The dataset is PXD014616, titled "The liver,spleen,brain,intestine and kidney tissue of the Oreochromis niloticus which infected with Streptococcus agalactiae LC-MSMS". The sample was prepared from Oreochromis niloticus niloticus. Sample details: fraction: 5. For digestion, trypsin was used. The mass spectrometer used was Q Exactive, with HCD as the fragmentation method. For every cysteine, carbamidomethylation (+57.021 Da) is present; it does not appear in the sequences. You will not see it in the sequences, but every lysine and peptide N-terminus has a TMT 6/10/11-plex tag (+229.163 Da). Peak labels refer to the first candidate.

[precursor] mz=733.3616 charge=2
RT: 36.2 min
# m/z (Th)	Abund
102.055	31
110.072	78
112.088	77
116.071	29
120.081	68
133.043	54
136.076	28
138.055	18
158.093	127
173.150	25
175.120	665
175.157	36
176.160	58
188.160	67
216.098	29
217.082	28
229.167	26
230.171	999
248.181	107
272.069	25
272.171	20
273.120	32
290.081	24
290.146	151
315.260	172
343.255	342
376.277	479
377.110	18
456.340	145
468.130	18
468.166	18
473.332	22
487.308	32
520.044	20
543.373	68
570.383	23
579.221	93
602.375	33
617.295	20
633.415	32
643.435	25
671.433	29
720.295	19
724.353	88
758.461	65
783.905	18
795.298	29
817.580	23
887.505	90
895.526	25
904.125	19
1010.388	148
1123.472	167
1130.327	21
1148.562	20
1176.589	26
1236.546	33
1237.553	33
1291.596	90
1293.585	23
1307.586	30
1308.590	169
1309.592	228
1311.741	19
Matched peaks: whole tag (230.17), y1 (175.12), b1 (343.26), a1 (315.26), y9 (1123.47), y2 (290.15), y8 (1010.39), b2 (456.34), y1-17 (158.09), y4 (579.22), b9 (1291.60), b6 (887.51), precursor-18(2+) (724.35), immonium R-17 (112.09), b3 (543.37), b5 (758.46), immonium C(cam) (133.04), y2-17 (273.12), immonium E (102.06), b4 (671.43), int SQ (216.10), y6 (795.30), int SE (217.08), b8 (1176.59), int EC-18 (272.07), a4 (643.44), int EC (290.08)
Shortlist:
1. LLSQSECEDR (prob. 0.99)
Mass error: +0.3 ppm | Explained intensity: 66% | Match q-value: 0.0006 | Observed mass: 1464.709 Da | Residues whose order the peaks leave open: C7-E8